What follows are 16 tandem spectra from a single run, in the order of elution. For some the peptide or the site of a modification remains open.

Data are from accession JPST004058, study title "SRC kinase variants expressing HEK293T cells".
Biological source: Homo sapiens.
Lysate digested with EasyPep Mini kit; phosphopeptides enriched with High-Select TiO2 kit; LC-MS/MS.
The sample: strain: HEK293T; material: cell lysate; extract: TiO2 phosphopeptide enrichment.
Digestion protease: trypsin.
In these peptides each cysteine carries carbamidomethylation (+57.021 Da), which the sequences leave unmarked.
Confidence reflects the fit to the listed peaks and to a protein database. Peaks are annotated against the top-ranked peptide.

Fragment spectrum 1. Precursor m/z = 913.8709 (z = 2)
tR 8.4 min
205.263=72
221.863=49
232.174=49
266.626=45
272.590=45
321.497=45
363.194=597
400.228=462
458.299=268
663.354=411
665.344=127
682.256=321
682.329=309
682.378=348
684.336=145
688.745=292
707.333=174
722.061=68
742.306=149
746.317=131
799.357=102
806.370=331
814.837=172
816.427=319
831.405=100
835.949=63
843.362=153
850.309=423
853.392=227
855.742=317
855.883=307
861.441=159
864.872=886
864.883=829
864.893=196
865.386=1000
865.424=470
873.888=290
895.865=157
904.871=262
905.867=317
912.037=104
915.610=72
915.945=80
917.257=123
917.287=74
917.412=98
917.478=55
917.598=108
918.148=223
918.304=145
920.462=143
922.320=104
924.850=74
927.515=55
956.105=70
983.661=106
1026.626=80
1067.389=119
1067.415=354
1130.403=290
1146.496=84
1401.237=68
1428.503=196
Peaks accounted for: y3 363.194 | b3 400.228 | b5 682.256 | y6 742.306 | b8-H3PO4 799.357 | y7 843.362 | p-H3PO4^2+ 864.883 | p-H3PO4^2+ 13C 865.386 | p-H2O^2+ 904.871 | b10-H2O 1067.415
Proposed peptides:
1) KRDS[+79.9663]DAGSSTPTT[+79.9663]STR (very low)
2) KRDS[+79.9663]DAGSST[+79.9663]PTTSTR (very low)
3) KRDS[+79.9663]DAGSSTPTTS[+79.9663]TR (very low)
Same sequence; the site is what is uncertain.

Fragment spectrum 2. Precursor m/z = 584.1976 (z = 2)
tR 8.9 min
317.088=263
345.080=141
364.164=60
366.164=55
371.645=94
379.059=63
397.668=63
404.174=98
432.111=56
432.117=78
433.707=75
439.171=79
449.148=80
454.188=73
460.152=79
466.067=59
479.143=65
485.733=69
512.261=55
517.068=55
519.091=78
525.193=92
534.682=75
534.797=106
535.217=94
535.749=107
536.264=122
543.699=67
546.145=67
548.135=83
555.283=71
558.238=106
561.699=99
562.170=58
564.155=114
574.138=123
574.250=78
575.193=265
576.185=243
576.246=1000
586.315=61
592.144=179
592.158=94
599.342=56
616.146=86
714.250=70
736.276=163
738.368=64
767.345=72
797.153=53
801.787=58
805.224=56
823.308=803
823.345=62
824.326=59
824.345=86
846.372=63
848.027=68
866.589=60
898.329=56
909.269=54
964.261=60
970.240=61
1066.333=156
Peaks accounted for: a2 317.088 | b2 345.080 | y3 364.164 | b3 432.117 | internal SCPD 460.152 | p-H3PO4^2+ 535.217 | y5-H2O 558.238 | a4 564.155 | b4-H2O 574.138 | p-H2O^2+ 575.193 | y5 576.246 | b4 592.144 | y6 736.276 | y7 823.308 | b7 964.261 | y8 1066.333
Proposed peptides:
1) TY[+79.9663]SCPDCGK (very high)
Calculated mass: 1166.3774 Da
Intensity explained: 50%
Species: Homo sapiens

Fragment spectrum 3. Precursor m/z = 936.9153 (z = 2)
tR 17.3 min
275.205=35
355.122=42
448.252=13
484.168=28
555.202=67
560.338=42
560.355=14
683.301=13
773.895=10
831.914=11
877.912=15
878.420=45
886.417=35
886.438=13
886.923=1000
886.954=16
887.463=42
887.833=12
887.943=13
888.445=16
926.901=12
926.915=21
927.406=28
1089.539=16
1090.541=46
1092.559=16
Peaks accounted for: y2 275.205 | b5-H3PO4 555.202 | b6-H3PO4 683.301 | y10 1092.559
Proposed peptides:
1) HS[+79.9663]CSTKTQSSLDADKK (very low)
2) HSCS[+79.9663]TKTQSSLDADKK (very low)
3) HSCST[+79.9663]KTQSSLDADKK (very low)
Same sequence; the site is what is uncertain.

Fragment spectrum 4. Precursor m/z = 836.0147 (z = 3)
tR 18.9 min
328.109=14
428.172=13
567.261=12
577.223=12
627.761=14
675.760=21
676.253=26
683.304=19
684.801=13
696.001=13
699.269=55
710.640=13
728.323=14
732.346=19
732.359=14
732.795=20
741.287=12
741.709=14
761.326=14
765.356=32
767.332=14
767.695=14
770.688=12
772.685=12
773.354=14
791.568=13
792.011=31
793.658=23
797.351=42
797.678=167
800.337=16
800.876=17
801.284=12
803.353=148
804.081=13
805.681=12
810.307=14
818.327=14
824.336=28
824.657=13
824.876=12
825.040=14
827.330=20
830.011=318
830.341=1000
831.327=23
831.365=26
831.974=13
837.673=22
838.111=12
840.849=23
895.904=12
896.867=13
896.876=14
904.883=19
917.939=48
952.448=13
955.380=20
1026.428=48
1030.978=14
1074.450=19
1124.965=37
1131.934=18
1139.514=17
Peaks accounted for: b3-NH3 328.109 | b11-NH3^2+ 675.760 | y7 699.269 | y14^2+ 732.346 | y15^2+ 800.876 | p-H3PO4^3+ 803.353 | y8-NH3 810.307 | y8 827.330 | p-H2O^3+ 830.011 | p-NH3^3+ 830.341 | y17^2+ 917.939 | y18-H3PO4^2+ 952.448 | y9 955.380 | y10 1026.428 | y20^2+ 1124.965 | b20^2+ 1131.934 | y11 1139.514
Proposed peptides:
1) QESCS[+79.9663]PHHPQVLAQQGSGSS[+79.9663]PK (moderate)
2) QESCS[+79.9663]PHHPQVLAQQGSGS[+79.9663]SPK (very low)
3) QESCS[+79.9663]PHHPQVLAQQGS[+79.9663]GSSPK (very low)
Same sequence; the site is what is uncertain.
Species: Homo sapiens

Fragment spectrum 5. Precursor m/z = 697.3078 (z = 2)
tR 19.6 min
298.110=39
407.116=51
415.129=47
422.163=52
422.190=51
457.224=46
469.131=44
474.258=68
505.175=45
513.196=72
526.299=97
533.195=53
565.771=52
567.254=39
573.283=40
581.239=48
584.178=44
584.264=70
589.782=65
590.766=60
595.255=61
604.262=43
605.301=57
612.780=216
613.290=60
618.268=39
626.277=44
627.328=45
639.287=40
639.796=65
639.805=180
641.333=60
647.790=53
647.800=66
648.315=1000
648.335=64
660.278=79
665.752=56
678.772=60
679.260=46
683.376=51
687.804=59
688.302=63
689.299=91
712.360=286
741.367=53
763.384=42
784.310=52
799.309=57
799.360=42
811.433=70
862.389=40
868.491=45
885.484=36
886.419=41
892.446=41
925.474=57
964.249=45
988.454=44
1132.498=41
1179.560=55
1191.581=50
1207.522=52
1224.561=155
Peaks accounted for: b4 469.131 | y4 526.299 | b6-H3PO4 584.264 | y10-H2O^2+ 595.255 | y10^2+ 604.262 | y5 641.333 | p-H3PO4^2+ 648.315 | p-H2O^2+ 688.302 | y6 712.360 | y7 811.433 | y8 925.474 | y10 1207.522
Proposed peptides:
1) VSS[+79.9663]DNVADLHEK (moderate)
2) VS[+79.9663]SDNVADLHEK (very low)
Same sequence; the site is what is uncertain.
Species: Homo sapiens

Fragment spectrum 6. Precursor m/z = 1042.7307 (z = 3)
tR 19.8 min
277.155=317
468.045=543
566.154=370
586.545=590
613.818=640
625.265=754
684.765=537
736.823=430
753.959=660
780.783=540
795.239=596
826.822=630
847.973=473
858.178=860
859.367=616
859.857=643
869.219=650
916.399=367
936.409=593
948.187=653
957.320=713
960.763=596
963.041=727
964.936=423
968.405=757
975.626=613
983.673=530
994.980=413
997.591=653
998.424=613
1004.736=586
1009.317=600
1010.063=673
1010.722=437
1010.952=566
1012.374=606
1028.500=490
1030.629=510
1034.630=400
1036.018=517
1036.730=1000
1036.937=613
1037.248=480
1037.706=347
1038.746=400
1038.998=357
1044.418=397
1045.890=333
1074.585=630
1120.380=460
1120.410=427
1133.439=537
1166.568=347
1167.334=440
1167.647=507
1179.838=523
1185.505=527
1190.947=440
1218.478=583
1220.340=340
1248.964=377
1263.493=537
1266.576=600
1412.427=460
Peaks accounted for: p-H3PO4^3+ 1010.063 | p-H2O^3+ 1036.730
Proposed peptides:
1) GDSGVDTQNSEGNADEEDPLGPNCY[+79.9663]YDK (low)
2) EEEDKDDEEKPKIEDVGS[+79.9663]DEEDDS[+79.9663]GK (very low)
Different peptides fit this precursor.

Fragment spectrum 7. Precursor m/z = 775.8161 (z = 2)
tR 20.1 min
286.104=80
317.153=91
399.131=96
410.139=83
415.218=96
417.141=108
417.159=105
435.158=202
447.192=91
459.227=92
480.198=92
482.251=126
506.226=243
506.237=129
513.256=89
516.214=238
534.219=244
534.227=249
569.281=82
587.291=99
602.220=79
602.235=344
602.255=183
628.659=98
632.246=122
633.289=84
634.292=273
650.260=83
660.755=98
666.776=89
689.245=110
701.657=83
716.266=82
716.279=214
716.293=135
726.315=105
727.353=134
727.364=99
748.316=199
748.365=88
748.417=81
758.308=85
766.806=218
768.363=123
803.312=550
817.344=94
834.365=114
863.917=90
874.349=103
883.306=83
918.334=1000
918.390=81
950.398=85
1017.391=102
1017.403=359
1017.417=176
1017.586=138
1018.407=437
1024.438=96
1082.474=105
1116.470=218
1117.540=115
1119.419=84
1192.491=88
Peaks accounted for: internal SEVV 415.218 | b4-H2O 417.141 | b4 435.158 | a5 506.226 | b5-H2O 516.214 | b5 534.219 | y4 602.235 | b6 633.289 | y11^2+ 666.776 | y5 716.279 | b7 748.316 | p-H2O^2+ 766.806 | y6 803.312 | b8-H2O 817.344 | y7 918.334 | y8 1017.403 | y8 13C 1018.407 | y9 1116.470
Proposed peptides:
1) MSSEVVDSNPY[+79.9663]SR (very high)
Calculated mass: 1549.6120 Da
Intensity explained: 50%
Species: Homo sapiens

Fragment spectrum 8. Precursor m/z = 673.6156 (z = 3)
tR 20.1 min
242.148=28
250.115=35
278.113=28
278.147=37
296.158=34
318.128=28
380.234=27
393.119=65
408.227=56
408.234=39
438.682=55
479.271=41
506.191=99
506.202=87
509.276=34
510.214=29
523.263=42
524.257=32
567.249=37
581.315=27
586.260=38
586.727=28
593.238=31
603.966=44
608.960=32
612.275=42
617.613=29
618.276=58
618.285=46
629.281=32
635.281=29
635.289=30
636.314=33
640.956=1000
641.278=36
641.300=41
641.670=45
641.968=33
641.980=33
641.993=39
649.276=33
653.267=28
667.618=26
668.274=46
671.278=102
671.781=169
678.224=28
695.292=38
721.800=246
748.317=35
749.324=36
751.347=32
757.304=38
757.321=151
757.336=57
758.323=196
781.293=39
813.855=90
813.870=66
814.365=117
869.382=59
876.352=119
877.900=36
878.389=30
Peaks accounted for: internal QL 242.148 | y2-NH3 318.128 | b3 393.119 | b4-H3PO4 408.227 | y7^2+ 438.682 | b5-H3PO4 479.271 | b4 506.202 | b11-H3PO4^2+ 523.263 | y4 593.238 | p-H3PO4^3+ 640.956 | b13^2+ 649.276 | p-H2O^3+ 667.618 | y12^2+ 671.278 | y13^2+ 721.800 | y14-H2O^2+ 748.317 | y14^2+ 757.321 | b7-NH3 758.323 | y15^2+ 813.855 | b8-H2O 814.365 | y16-NH3^2+ 869.382 | y7 876.352 | y16^2+ 877.900
Proposed peptides:
1) S[+79.9663]PQLATPGSSHPGEEECR (high)
Calculated mass: 2017.8201 Da
Intensity explained: 60%
Species: Homo sapiens

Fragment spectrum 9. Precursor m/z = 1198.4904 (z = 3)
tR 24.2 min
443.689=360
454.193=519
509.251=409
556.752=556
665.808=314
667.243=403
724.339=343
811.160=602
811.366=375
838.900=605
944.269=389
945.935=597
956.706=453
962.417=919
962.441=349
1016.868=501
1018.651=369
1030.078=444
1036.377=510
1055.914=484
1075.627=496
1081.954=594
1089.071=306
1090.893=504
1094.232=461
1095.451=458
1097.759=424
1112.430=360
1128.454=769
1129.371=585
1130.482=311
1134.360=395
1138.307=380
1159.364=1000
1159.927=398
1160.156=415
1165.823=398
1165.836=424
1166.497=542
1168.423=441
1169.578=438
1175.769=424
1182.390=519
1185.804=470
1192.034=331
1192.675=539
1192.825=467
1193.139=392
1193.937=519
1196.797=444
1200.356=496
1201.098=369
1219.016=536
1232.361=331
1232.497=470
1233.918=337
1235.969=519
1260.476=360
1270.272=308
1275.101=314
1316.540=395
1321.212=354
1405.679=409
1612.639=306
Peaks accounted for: y8 962.417 | b10 1130.482 | p-H3PO4^3+ 1165.823 | p-NH3^3+ 1192.825 | y21^2+ 1232.497 | b23^2+ 1316.540
Proposed peptides:
1) KGNENQDESQTSASSCDET[+79.9663]EIQISNQEEAER (very low)
2) KGNENQDESQTSAS[+79.9663]SCDETEIQISNQEEAER (very low)
3) KGNENQDESQTS[+79.9663]ASSCDETEIQISNQEEAER (very low)
4) KGNENQDESQTSASS[+79.9663]CDETEIQISNQEEAER (very low)
Same sequence; the site is what is uncertain.

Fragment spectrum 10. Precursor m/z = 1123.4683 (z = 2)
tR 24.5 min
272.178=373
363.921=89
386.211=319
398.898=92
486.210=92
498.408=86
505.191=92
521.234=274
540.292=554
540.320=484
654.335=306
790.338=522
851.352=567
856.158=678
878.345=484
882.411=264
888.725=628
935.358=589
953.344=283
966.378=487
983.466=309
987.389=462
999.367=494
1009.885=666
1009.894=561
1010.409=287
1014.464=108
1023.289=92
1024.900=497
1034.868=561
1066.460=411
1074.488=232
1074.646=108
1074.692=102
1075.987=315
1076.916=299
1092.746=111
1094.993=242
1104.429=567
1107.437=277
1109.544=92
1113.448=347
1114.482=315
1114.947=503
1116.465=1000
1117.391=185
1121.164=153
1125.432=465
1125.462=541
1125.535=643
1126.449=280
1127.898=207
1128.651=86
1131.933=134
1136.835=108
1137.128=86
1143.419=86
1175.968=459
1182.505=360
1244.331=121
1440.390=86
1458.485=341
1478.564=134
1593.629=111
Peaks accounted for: y3 386.211 | y5 540.292 | y6 654.335 | b7-H3PO4 790.338 | y8 882.411 | y16^2+ 966.378 | y9 983.466 | y17^2+ 1009.894 | p-H3PO4^2+ 1074.488 | p-H2O^2+ 1114.482 | p-NH3^2+ 1114.947 | b12 1478.564
Proposed peptides:
1) LNSQDS[+79.9663]YNNFTNNNPGNPR (low)
2) LNSQDSY[+79.9663]NNFTNNNPGNPR (very low)
Same sequence; the site is what is uncertain.
Species: Homo sapiens

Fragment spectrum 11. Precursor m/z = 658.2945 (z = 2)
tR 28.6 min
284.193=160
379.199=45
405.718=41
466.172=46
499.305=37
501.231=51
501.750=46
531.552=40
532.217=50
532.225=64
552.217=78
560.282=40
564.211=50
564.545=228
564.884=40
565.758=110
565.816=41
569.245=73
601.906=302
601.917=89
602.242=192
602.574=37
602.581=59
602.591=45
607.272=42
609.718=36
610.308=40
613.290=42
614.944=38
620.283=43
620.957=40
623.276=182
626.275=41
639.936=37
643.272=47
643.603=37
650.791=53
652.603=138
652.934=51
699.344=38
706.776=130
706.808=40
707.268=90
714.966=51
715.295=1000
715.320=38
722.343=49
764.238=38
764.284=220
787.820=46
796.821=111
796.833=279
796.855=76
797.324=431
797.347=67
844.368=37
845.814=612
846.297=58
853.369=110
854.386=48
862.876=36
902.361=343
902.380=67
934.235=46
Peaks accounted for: b3 284.193 | y9^2+ 552.217 | y5-H2O 607.272 | y6 722.343
Proposed peptides:
1) VLAET[+79.9663]PDSFEK (high)
Calculated mass: 1314.5745 Da
Intensity explained: 5%
Species: Homo sapiens

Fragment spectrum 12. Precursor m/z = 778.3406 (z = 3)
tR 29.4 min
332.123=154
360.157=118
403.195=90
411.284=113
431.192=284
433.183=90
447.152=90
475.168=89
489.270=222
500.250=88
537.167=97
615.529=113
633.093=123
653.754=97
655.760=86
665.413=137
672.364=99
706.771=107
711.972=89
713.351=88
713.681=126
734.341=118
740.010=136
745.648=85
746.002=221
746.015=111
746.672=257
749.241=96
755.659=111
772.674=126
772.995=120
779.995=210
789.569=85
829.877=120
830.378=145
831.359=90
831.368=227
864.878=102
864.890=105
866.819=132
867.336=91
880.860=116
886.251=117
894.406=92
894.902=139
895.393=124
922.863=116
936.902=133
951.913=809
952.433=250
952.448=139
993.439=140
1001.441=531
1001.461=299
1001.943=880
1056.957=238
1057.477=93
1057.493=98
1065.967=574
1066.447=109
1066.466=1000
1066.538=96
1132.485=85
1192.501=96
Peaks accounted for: b3 332.123 | internal MEV 360.157 | b4 431.192 | y5 489.270 | internal VDER 500.250 | p-NH3^3+ 772.674 | y14^2+ 829.877 | y14^2+ 13C 830.378 | b7 831.368 | y15^2+ 894.406 | y15^2+ 13C 894.902 | b15^2+ 922.863 | y16^2+ 951.913 | y17^2+ 1001.441 | y17^2+ 13C 1001.943 | y18-H2O^2+ 1056.957 | y18^2+ 1065.967 | y18^2+ 13C 1066.466
Proposed peptides:
1) AMEVDERPTEQY[+79.9663]SDIGGLDK (moderate)
2) AMEVDERPTEQYS[+79.9663]DIGGLDK (very low)
Same sequence; the site is what is uncertain.
Species: Homo sapiens

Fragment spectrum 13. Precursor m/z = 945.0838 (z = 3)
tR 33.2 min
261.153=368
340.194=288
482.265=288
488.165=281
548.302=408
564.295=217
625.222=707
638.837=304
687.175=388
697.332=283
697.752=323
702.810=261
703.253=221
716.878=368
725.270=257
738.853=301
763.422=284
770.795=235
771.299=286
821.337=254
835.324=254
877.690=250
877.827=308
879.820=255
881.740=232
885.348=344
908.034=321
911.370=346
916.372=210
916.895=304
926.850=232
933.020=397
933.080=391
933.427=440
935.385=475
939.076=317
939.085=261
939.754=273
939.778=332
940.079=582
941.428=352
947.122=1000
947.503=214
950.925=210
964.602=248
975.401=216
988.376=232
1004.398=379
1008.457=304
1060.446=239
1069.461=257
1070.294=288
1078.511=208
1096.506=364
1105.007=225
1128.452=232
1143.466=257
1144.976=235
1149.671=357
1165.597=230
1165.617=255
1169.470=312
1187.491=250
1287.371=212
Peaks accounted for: y2 261.153 | y9^2+ 482.265 | internal QDDE 488.165 | y5 548.302 | b5 625.222 | b12^2+ 770.795 | b12^2+ 13C 771.299 | b7 821.337 | b14^2+ 885.348 | b15-H2O^2+ 926.850 | b8 935.385 | p-H2O^3+ 939.076 | y16-NH3^2+ 941.428 | b9-H2O 1004.398 | y19-NH3^2+ 1096.506 | y19^2+ 1105.007 | b19^2+ 1143.466 | y11 1165.597
Proposed peptides:
1) HQDDEPVNSQY[+79.9663]FQTTSTNLSLSNK (high)
Calculated mass: 2832.2240 Da
Intensity explained: 30%
Species: Homo sapiens

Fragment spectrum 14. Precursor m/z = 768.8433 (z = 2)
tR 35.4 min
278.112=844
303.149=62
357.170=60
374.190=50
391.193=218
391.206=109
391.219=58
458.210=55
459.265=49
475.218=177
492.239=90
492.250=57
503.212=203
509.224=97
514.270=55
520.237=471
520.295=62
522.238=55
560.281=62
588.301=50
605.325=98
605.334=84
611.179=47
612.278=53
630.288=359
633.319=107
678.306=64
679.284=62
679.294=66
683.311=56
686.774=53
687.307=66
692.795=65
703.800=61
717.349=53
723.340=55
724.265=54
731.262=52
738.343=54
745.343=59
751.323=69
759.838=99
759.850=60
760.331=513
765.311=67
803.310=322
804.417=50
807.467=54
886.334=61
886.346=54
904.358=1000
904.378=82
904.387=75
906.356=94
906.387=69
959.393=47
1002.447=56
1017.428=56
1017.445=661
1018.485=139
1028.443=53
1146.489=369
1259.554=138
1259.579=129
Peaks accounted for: b2 278.112 | b3 391.193 | b4-NH3 503.212 | y7^2+ 509.224 | b4 520.237 | y4 560.281 | a5 605.325 | y9^2+ 630.288 | b5 633.319 | y10-H2O^2+ 678.306 | b10-H2O^2+ 686.774 | y10^2+ 687.307 | b6-NH3 717.349 | p-H2O^2+ 759.838 | p-NH3^2+ 760.331 | y5 803.310 | y6-H2O 886.346 | y6 904.358 | b7-H2O 959.393 | y7 1017.445 | y8 1146.489 | y9 1259.579
Proposed peptides:
1) YNLELTY[+79.9663]EHFK (very high)
Calculated mass: 1535.6698 Da
Intensity explained: 67%
Species: Homo sapiens

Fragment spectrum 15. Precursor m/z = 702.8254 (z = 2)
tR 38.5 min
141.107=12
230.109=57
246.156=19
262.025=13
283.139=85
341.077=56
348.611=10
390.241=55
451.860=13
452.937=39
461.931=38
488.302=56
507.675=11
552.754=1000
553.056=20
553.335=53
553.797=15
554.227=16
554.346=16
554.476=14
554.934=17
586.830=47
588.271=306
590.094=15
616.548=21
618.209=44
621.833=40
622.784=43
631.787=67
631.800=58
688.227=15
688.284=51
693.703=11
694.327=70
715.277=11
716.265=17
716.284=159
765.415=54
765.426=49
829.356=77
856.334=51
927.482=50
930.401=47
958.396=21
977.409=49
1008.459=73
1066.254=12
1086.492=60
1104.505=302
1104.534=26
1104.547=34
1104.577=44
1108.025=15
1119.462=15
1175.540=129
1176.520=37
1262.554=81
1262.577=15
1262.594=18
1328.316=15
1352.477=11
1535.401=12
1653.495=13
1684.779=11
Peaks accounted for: b3 230.109 | b4-H2O 283.139 | y4 488.302 | y8^2+ 552.754 | y9^2+ 588.271 | y10-H2O^2+ 622.784 | y10^2+ 631.787 | internal PY[+79.9663]FEV 716.265 | internal PY[+79.9663]FEVL 829.356 | y8-H2O 1086.492 | y8 1104.505 | y9 1175.540 | y10 1262.577
Proposed peptides:
1) AASAPY[+79.9663]FEVLEK (high)
Calculated mass: 1403.6374 Da
Intensity explained: 57%
Species: Homo sapiens

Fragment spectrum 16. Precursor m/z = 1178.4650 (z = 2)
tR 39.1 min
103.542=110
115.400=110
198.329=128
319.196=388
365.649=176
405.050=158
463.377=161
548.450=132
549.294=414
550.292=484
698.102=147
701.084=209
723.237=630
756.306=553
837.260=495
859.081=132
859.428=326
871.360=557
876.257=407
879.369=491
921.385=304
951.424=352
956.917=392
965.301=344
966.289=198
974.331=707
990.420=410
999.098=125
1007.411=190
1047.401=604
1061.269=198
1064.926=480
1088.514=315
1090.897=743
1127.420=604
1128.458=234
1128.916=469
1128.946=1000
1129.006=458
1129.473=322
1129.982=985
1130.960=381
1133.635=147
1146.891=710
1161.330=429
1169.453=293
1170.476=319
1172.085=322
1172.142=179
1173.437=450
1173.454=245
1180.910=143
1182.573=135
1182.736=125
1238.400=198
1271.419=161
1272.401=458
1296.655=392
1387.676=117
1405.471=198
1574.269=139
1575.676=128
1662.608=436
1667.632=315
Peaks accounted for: y3 319.196 | y5 549.294 | b7 837.260 | y7 859.428 | b8-H2O 876.257 | y17-H3PO4^2+ 956.917 | b9 1061.269 | p-H3PO4^2+ 1129.473 | p-H2O^2+ 1169.453 | b11-H3PO4 1173.437 | b11 1271.419
Proposed peptides:
1) TEDTDCDGS[+79.9663]PLPEYFTEATK (low)
2) T[+79.9663]EDTDCDGSPLPEYFTEATK (very low)
Same sequence; the site is what is uncertain.
Species: Homo sapiens